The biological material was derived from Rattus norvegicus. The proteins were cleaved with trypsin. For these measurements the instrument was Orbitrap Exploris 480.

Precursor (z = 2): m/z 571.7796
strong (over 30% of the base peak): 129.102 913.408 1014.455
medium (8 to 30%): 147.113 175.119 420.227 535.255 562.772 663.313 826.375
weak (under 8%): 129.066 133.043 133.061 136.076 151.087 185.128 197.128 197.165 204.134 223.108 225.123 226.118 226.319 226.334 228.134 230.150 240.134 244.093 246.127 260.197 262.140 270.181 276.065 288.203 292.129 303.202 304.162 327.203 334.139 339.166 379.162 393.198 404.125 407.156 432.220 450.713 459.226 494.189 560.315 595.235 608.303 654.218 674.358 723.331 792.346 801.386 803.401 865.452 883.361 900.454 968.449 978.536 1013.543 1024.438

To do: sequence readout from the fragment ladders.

Given a precursor m/z of 571.7796 and a charge of 2+, the neutral mass equals 1141.545 Da.

y ladder from the C-terminus, baseline water + proton = 19.018:
y1 147.113: +128.095 = K
y2 260.197: +113.084 = L/I
y3 420.227: +160.030 = C(+57.02)
y4 535.255: +115.028 = D
y5 663.313: +128.058 = Q
y6 826.375: +163.062 = Y
y7 913.408: +87.033 = S
y8 1014.455: +101.047 = T
From the last y ion to the whole peptide (MH+): 128.10 = K

b series, N-terminal residue first, counted from a proton (1.007):
b2 230.150: +229.143 = perhaps K + T (order unknown)
b ion 608.303: +378.153 = residues not identified by this step
b ion 723.331: +115.028 = D
b ion 883.361: +160.030 = C(+57.02)
Difference between MH+ less water and the last b ion: 241.18 = perhaps K + L/I (order unknown)

Match: KTSYQDC(+57.02)IK, calculated mass 1141.544 Da. The mass differences alone cannot distinguish L from I.

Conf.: confident
Fragment annotation: y1-H2O = 129.10, imm C(cam) = 133.04, imm Y = 136.08, y1 = 147.11, b2 = 230.15, internal QD = 244.09, y2 = 260.20, internal DC(+57.02) = 276.07, internal YQ = 292.13, internal SYQ = 379.16, internal QDC(+57.02) = 404.13, internal YQD = 407.16, y3 = 420.23, internal SYQD = 494.19, y4 = 535.26, p-H2O++ = 562.77, b5 = 608.30, y5 = 663.31, b6 = 723.33, y6 = 826.38, b7 = 883.36, y7 = 913.41, y8 = 1014.46